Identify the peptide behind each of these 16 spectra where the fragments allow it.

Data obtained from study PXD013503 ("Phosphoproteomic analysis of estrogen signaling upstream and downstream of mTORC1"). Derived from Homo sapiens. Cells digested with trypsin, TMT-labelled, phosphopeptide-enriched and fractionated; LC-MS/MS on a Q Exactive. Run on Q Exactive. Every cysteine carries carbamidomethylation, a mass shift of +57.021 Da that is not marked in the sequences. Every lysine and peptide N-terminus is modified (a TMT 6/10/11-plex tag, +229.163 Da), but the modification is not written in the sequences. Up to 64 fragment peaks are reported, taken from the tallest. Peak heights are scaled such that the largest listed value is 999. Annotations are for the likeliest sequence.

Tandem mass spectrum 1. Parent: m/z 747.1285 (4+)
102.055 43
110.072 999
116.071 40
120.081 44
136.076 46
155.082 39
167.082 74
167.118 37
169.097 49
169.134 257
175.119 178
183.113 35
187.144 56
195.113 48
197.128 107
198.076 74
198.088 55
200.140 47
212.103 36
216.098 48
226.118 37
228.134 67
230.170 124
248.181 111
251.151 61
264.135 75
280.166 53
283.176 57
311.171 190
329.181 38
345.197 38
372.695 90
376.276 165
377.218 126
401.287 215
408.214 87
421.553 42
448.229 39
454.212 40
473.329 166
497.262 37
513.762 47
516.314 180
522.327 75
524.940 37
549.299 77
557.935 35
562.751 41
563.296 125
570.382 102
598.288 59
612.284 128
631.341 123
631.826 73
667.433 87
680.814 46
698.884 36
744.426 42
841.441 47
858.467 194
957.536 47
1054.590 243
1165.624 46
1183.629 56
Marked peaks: none
Peptide matches: no reliable match
Neutral mass: 2984.485 Da

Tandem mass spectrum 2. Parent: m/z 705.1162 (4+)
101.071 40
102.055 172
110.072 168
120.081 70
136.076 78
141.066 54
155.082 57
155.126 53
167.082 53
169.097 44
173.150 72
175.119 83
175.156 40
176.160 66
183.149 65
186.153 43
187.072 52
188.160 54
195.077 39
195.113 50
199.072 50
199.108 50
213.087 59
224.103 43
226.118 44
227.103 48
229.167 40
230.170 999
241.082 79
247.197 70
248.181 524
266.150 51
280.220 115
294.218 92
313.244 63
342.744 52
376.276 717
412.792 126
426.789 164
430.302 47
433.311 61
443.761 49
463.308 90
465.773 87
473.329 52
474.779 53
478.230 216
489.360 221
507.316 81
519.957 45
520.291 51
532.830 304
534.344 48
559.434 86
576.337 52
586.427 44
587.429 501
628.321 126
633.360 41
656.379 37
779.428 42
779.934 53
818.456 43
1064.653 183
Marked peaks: none
Peptide matches: no reliable match
Neutral mass: 2816.436 Da

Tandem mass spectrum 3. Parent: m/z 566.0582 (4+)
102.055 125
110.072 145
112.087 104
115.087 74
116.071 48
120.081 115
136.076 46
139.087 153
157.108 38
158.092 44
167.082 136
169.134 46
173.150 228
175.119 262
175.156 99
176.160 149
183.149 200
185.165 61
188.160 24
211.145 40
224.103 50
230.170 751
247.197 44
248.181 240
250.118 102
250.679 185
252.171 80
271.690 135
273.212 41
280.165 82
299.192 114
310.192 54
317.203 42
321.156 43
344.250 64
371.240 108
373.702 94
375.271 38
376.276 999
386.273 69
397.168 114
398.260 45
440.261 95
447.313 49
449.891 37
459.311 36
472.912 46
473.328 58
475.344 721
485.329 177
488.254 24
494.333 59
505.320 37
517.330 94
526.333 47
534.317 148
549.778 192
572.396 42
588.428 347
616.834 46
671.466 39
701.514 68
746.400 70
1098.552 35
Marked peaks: none
Peptide matches: none found
Neutral mass: 2260.204 Da

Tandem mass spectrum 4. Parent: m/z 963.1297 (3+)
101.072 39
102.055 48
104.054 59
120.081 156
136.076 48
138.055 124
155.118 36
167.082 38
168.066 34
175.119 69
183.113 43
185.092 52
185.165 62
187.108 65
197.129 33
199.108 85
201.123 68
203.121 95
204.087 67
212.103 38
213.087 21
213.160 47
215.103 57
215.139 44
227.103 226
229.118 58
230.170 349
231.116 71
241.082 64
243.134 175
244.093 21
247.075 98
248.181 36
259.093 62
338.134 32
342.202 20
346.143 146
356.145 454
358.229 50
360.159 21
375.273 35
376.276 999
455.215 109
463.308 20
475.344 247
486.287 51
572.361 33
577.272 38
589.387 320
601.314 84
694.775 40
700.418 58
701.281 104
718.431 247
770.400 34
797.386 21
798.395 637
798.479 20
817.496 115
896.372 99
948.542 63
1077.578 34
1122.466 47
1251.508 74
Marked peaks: 376.276: y1 +K; 475.344: y2 +V; 589.387: y3 +N; 718.431: y4 +E; 817.496: y5 +V; 948.542: y6 +M; 1077.578: y7 +E; 358.229: b1 +Q; 486.287: b2 +Q; 601.314: b3 +D; 896.372: b5 +S(ph)Q; 1122.466: b7 +PE; 1251.508: b8 +E; 572.361: y3-17; 700.418: y4-18; 798.395: b5-98; 185.165: VL-28 internal; 187.108: DV-28 internal; 199.108: PE-28 internal; 201.123: EV-28 internal; 203.121: VM-28 internal; 213.160: VL internal; 215.103: DV internal; 215.139: LE-28 internal; 227.103: PE internal; 229.118: EV internal; 231.116: VM internal; 241.082: EE-18 internal; 243.134: LE internal; 244.093: QD internal; 247.075: MD internal; 259.093: EE internal; 338.134: PEE-18 internal; 342.202: VLE internal; 346.143: VMD internal; 356.145: PEE internal; 360.159: EVM internal; 455.215: PEEV internal; 701.281: PEEVMD internal; 101.072: Q immonium; 102.055: E immonium; 104.054: M immonium; 230.170: intact tag
Peptide matches:
* QQDS(ph)QPEEVMDVLEMVENVK at M+2, probability 0.99
Neutral mass: 2886.367 Da (M+2 peak)
Stretches of unproven order: S4-Q5, P6-E7, V9-L13

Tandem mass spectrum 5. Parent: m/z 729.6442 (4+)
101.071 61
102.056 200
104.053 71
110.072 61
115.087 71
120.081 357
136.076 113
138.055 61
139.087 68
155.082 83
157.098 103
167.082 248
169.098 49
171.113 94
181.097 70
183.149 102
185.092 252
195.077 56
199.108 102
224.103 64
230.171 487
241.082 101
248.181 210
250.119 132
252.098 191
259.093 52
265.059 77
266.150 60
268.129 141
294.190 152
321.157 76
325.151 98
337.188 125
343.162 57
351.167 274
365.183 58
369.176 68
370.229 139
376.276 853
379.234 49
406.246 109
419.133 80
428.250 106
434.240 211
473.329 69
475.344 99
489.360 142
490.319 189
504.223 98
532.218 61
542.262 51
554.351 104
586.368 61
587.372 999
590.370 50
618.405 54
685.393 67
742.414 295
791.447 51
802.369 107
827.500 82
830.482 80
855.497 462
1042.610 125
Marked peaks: none
Peptide matches: unassigned
Neutral mass: 2914.548 Da

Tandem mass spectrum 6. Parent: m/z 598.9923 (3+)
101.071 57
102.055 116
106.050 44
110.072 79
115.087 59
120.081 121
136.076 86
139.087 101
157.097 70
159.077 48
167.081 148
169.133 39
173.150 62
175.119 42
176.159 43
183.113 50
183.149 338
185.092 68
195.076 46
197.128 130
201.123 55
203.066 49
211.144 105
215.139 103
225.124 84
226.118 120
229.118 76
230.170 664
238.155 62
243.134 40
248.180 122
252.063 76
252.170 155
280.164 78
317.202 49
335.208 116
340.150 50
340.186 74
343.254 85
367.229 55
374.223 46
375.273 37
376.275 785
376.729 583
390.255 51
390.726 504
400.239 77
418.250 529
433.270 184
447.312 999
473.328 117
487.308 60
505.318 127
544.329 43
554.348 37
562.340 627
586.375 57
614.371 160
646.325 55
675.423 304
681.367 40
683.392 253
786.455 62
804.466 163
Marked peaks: 376.275: y1 +K; 447.312: y2 +A; 562.340: y3 +D; 675.423: y4 +L; 804.466: y5 +E; 317.202: b1 +S; 418.250: b2 +T; 614.371: b4 +PV; 544.329: y3-18; 786.455: y5-18; 400.239: b2-18; 683.392: b5-98; 390.255: a2; 487.308: a3; 586.375: a4; 169.133: PV-28 internal; 183.149: PI-28 internal; 197.128: PV internal; 201.123: LD-28 internal; 211.144: PI internal; 215.139: IE-28 internal; 225.124: IE-18 internal; 229.118: LD internal; 243.134: IE internal; 340.186: PIE internal; 102.055: E immonium; 230.170: intact tag
Peptide matches:
* STPVS(ph)PIELDAK, probability 0.99
Neutral mass: 1793.955 Da
Stretches of unproven order: P3-V4, S5-I7

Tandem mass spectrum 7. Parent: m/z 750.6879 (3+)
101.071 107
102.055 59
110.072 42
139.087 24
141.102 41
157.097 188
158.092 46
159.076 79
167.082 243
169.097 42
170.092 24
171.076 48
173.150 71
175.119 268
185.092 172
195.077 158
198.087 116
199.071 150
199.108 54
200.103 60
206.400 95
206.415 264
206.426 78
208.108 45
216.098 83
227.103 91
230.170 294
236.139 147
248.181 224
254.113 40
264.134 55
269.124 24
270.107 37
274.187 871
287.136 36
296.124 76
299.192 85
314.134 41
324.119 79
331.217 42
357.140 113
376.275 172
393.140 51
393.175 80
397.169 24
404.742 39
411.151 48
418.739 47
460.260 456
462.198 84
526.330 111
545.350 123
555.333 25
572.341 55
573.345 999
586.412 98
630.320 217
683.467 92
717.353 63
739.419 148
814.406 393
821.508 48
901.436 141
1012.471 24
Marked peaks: none
Peptide matches: no peptide assigned
Neutral mass: 2249.042 Da

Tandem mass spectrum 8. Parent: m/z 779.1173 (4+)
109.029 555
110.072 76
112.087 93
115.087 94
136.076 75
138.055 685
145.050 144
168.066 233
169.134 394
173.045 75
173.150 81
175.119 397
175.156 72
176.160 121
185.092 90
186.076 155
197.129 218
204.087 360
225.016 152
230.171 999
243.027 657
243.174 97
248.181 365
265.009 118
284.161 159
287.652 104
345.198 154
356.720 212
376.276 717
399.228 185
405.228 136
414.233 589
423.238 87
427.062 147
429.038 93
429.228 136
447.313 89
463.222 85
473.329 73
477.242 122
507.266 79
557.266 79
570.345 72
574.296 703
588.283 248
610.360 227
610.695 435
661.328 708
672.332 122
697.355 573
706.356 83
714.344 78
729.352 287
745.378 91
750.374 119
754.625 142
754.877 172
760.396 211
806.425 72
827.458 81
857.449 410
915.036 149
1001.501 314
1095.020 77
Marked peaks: none
Peptide matches: no peptide assigned
Neutral mass: 3112.440 Da

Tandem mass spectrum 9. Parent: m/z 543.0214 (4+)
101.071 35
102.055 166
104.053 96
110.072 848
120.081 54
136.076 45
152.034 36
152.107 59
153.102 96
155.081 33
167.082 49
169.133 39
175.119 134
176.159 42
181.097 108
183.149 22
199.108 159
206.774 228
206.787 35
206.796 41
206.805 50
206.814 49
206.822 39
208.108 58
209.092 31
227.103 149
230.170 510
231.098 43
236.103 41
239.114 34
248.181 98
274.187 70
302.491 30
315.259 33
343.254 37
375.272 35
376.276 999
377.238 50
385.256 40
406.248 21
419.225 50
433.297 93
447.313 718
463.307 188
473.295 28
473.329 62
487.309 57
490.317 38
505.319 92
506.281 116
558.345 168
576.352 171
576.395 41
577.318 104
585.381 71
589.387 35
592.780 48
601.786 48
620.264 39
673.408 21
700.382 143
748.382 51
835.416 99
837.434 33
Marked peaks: 376.276: y1 +K; 447.313: y2 +A; 576.352: y3 +E; 673.408: y4 +P; 377.238: b1 +F; 506.281: b2 +E; 577.318: b3 +A; 748.382: b5 +NG; 835.416: b6 +S; 601.786: b9^2 +HTE; 558.345: y3-18; 592.780: b9-18^2; 199.108: PE-28 internal; 209.092: PE-18 internal; 227.103: PE internal; 231.098: TE internal; 239.114: HT internal; 102.055: E immonium; 110.072: H immonium; 120.081: F immonium; 230.170: intact tag
Peptide matches:
* FEANGSHTEIT(ph)PEAK, probability 0.75
* FEANGSHT(ph)EITPEAK, probability 0.20
Neutral mass: 2168.056 Da

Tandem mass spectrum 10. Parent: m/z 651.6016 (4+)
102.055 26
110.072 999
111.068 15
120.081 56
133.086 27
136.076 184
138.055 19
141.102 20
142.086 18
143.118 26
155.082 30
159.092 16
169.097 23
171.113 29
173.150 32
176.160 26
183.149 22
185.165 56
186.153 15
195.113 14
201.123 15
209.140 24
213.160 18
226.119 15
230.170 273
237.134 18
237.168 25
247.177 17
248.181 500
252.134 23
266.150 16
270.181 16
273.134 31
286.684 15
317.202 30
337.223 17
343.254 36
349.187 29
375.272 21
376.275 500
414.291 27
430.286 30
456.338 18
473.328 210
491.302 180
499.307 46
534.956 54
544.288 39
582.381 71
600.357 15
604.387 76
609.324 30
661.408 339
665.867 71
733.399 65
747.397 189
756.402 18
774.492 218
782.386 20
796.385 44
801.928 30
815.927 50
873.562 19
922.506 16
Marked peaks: none
Peptide matches: unidentified
Neutral mass: 2602.377 Da

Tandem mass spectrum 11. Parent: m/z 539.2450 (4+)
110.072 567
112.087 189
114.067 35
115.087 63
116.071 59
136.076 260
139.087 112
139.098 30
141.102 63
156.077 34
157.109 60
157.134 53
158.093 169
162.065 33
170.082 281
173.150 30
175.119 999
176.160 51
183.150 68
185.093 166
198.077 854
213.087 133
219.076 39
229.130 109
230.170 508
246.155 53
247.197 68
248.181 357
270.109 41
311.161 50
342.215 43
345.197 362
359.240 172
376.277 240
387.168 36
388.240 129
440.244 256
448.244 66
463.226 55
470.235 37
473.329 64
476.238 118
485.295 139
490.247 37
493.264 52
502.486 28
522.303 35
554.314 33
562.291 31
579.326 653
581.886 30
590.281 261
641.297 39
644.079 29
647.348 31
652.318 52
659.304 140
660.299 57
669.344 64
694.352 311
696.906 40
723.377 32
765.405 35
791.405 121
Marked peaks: 175.119: y1 +R; 246.155: y2 +A; 359.240: y3 +L; 522.303: y4 +Y; 579.326: y5 +G; 694.352: y6 +D; 791.405: y7 +P; 345.197: b1 +D; 476.238: b2 +M; 590.281: b3 +N; 157.109: y1-18; 158.093: y1-17; 229.130: y2-17; 342.215: y3-17; 659.304: b4-98; 448.244: a2; 562.291: a3; 185.093: PD-28 internal; 213.087: PD internal; 270.109: PDG internal; 470.235: PTDR internal; 110.072: H immonium; 112.087: R-17 immonium; 136.076: Y immonium; 230.170: intact tag; 660.299: b4-98+i
Peptide matches:
* DMNS(ph)PTDRHPDGYLAR, probability 0.90
* DMNSPT(ph)DRHPDGYLAR, probability 0.10
Neutral mass: 2152.951 Da
Stretches of unproven order: S4-H9

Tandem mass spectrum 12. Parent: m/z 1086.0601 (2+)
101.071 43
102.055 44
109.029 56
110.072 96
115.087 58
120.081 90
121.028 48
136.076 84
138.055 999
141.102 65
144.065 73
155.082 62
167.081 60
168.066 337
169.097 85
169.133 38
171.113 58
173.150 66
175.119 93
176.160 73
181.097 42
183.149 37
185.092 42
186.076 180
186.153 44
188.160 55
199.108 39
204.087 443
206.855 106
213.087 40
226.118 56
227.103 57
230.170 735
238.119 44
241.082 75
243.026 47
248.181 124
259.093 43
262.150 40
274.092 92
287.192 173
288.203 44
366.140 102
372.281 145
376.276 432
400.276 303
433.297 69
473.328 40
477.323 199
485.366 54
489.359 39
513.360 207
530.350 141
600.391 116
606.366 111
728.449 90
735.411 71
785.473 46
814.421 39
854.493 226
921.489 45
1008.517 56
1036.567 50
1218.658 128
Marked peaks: 376.276: y1 +K; 477.323: y2 +T; 606.366: y3 +E; 735.411: y4 +E; 921.489: y5 +W; 1008.517: y6 +S; 1218.658: y8 +PL; 287.192: b1 +G; 400.276: b2 +L; 513.360: b3 +L; 600.391: b4 +S; 728.449: b5 +Q; 785.473: b6 +G; 854.493: b7-98; 372.281: a2; 485.366: a3; 1036.567: precursor-98^2; 101.071: Q immonium; 102.055: E immonium; 230.170: intact tag
Peptide matches:
* GLLSQGS(ph)PLSWEETK at M+1, probability 0.99
Neutral mass: 2170.106 Da (M+1 peak)
Stretches of unproven order: P8-L9

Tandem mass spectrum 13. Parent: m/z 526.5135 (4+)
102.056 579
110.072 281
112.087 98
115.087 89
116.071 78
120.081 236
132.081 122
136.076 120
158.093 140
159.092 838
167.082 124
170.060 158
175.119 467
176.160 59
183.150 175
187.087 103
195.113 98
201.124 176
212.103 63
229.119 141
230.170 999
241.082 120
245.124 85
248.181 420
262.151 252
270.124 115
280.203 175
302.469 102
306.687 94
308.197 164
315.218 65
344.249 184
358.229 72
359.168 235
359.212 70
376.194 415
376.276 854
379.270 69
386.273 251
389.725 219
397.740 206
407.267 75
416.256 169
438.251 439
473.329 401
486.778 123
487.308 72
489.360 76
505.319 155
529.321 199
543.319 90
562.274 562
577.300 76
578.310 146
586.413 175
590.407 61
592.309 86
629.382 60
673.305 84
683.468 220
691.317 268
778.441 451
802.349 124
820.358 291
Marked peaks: 175.119: y1 +R; 262.151: y2 +S; 376.194: y3 +N; 562.274: y4 +W; 691.317: y5 +E; 820.358: y6 +E; 386.273: b1 +R; 592.309: b8^2; 158.093: y1-17; 245.124: y2-17; 359.168: y3-17; 673.305: y5-18; 802.349: y6-18; 778.441: b5-98; 389.725: b5-98^2; 438.251: b6-98^2; 486.778: b7-98^2; 543.319: b8-98^2; 308.197: PPI internal; 407.267: PPIV internal; 102.056: E immonium; 112.087: R-17 immonium; 159.092: W immonium; 230.170: intact tag
Peptide matches:
* RPPES(ph)PPIVEEWNSR at M+1, probability 0.99
Neutral mass: 2102.025 Da (M+1 peak)
Stretches of unproven order: P2-I8

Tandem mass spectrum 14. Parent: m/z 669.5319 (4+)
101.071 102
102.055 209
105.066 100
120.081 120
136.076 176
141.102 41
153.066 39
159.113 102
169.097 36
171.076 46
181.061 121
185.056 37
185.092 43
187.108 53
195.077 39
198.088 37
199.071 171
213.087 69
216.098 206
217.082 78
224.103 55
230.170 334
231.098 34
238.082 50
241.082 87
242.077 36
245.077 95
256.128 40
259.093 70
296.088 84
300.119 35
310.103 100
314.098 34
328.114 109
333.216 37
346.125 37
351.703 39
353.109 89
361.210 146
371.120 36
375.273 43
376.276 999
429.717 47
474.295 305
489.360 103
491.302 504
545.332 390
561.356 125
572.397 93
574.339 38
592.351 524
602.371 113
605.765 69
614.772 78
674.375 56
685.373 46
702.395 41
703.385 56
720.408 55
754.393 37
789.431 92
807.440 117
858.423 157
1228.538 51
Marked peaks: 376.276: y1 +K; 491.302: y2 +D; 592.351: y3 +T; 720.408: y4 +Q; 807.440: y5 +S; 361.210: b1 +M; 474.295: b2 +L; 545.332: b3 +A; 674.375: b4 +E; 574.339: y3-18; 702.395: y4-18; 703.385: y4-17; 351.703: y4-18^2; 789.431: y5-18; 858.423: b6-98; 333.216: a1; 159.113: SV-28 internal; 169.097: SV-18 internal; 187.108: SV internal; 198.088: SQ-18 internal; 199.071: ES-18 internal; 216.098: SQ internal; 217.082: ES internal; 231.098: EE-28 internal; 241.082: EE-18 internal; 245.077: DE internal; 259.093: EE internal; 328.114: EES-18 internal; 346.125: EES internal; 101.071: Q immonium; 102.055: E immonium; 230.170: intact tag
Peptide matches:
* MLAES(ph)DES(ph)GDEESVSQTDK, probability 0.50
* MLAES(ph)DESGDEES(ph)VSQTDK, probability 0.40
Neutral mass: 2674.098 Da

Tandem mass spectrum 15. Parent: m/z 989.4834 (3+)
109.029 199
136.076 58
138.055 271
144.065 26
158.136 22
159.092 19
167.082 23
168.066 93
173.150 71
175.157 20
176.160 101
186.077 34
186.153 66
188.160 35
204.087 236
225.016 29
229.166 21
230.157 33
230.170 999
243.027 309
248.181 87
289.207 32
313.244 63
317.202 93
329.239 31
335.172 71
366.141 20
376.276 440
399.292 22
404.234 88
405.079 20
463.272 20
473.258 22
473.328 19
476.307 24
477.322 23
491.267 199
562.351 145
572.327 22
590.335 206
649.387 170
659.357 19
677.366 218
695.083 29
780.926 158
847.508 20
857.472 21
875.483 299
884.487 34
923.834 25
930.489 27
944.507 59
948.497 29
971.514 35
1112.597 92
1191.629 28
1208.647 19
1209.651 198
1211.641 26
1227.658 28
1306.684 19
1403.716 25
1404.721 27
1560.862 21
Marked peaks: none
Peptide matches: no reliable match
Neutral mass: 2965.428 Da

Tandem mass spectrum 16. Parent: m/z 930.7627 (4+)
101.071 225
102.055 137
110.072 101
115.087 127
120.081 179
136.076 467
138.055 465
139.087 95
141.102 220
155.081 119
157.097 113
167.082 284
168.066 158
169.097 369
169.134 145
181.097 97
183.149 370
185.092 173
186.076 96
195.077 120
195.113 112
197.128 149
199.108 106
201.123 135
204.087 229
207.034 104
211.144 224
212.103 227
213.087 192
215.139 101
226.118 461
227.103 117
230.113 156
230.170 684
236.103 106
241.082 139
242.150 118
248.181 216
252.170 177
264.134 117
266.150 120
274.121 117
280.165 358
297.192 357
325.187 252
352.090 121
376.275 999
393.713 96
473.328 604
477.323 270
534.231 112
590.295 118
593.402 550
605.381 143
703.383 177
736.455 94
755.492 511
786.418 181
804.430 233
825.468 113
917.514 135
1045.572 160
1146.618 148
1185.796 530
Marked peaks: none
Peptide matches: unidentified
Neutral mass: 3719.022 Da